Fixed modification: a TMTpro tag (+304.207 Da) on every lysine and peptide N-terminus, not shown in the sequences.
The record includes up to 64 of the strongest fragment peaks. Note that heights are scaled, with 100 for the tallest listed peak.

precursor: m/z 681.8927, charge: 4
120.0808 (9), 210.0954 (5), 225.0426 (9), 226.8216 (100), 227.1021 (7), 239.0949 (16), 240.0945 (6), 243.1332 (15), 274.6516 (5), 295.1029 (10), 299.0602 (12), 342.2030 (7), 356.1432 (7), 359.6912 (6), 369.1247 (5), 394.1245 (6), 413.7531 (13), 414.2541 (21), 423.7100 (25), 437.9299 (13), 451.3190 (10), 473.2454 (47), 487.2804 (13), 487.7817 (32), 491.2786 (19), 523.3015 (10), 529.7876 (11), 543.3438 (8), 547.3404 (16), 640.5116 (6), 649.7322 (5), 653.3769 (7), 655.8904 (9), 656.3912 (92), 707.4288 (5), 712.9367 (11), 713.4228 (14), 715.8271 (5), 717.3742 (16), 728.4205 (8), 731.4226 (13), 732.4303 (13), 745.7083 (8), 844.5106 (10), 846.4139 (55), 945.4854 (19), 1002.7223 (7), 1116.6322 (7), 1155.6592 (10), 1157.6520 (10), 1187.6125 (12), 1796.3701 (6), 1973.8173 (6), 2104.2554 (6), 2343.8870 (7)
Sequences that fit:
- ADPEEVLELLPEKSDK | 99%
Modified residues: only the fixed ones
Monoisotopic mass: 2723.5415 Da
Error: +0.1 ppm
Intensity explained: 33%
Cleavages seen: 10 of 15
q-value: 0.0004
Protein match: Putative RNA methylase (Bd0927, Q6MPD0)
Position in protein: 79-94
Species: Bdellovibrio bacteriovorus
Stretches of unproven order: A1-D2, P3-E4, L7-E8, P11-E12, S14-D15
Assigned peaks:
- 342.2030: EVL internal
- 356.1432: PEE internal
- 437.9299: y6+++
- 451.3190: y1
- 491.2786: b2
- 543.3438: y4++
- 653.3769: y3
- 656.3912: y6++
- 712.9367: y7++
- 717.3742: b4
- 846.4139: b5
- 945.4854: b6
- 1187.6125: b8

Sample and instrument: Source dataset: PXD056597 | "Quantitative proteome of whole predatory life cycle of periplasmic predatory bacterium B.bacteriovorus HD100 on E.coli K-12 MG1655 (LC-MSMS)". Sample species: Bdellovibrio bacteriovorus HD100. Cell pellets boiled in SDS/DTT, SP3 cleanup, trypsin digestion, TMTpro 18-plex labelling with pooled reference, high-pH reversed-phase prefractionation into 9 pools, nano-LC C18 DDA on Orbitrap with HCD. Conditions of this sample: strain: HD100 and K-12 MG1655; material: cell pellet; genotype: wild type; medium: Ca/HEPES buffer. The proteins had been digested by trypsin. Data acquired on Orbitrap Fusion Lumos.